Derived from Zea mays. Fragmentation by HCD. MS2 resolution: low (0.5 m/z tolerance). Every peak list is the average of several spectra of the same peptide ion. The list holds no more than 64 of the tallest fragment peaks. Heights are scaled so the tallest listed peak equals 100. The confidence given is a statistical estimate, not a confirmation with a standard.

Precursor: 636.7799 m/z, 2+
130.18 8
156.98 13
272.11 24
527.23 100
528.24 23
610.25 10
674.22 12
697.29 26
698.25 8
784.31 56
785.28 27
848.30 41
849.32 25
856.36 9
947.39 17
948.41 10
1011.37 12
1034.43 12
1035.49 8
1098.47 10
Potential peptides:
  SSSYSSM(+15.99)PSAPR: 99%
Formula: C51H81N15O21S
Monoisotopic mass: 1271.5452 Da
Bonds covered: 6 of 11
Order not shown by the fragments: P8-A10, P11-R12
Peak annotations: 156.98 (b2-H2O+) | 272.11 (y2+) | 527.23 (y5+) | 528.24 (y5+ isotope) | 674.22 (y6+) | 848.30 (y8+) | 849.32 (y8+ isotope) | 1011.37 (y9+) | 1098.47 (y10+)